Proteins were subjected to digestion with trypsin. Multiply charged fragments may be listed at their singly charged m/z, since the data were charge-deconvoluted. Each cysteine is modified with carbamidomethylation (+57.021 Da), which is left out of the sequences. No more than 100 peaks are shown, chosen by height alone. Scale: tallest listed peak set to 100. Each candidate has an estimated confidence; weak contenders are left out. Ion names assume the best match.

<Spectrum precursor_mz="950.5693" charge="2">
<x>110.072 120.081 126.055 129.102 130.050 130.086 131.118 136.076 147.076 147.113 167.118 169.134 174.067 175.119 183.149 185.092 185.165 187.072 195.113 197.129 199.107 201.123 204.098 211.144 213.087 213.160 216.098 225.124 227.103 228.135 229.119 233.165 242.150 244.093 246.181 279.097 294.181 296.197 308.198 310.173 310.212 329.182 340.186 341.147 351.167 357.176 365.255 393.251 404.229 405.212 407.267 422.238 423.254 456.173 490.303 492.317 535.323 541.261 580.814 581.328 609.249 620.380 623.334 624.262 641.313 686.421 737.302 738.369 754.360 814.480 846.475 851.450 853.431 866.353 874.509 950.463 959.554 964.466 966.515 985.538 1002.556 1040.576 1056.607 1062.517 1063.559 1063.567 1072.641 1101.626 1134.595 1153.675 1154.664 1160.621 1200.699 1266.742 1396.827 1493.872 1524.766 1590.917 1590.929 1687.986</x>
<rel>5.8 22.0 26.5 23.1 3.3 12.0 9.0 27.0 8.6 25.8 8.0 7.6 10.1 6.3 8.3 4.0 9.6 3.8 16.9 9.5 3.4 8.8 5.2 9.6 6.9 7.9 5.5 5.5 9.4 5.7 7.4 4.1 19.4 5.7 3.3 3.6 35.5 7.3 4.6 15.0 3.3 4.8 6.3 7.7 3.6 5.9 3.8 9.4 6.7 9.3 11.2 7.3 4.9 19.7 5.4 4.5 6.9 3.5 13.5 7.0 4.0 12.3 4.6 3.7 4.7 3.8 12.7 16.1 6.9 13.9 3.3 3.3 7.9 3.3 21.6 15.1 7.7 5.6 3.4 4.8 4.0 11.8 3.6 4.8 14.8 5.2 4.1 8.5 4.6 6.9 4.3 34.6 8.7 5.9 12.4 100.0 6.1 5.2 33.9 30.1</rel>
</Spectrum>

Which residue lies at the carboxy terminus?
The residue is lysine (K).

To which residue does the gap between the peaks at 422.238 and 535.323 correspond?
Taking the difference yields 113.085, in agreement with leucine or isoleucine (L/I), residue mass 113.084.

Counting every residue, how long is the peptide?
17 residues in total.

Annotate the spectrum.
[(147.113, "y1"), (294.181, "y2"), (422.238, "y3"), (535.323, "y4"), (874.509, "y7"), (1002.556, "y8"), (1101.626, "y9"), (1200.699, "y10"), (1396.827, "y12"), (1493.872, "y13"), (1590.929, "y14"), (1687.986, "y15"), (213.160, "b2"), (310.212, "b3"), (407.267, "b4"), (129.102, "y1-H2O"), (130.086, "y1-NH3"), (404.229, "y3-H2O"), (405.212, "y3-NH3"), (985.538, "y8-NH3"), (185.165, "a2"), (296.197, "int PVV"), (308.198, "int LPP"), (340.186, "int PEI"), (393.251, "int PPVV"), (490.303, "int PPPVV"), (492.317, "int PPVVV"), (581.328, "int PEIIQ"), (620.380, "int PPVVVQ"), (120.081, "imm(F)")]

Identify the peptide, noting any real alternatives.
VLPPPPVVVQPEIIQFK (confidence 0.99)

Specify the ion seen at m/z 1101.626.
Peak m/z 1101.626 -> y9: the last 9 residues (VQPEIIQFK), charge 1+.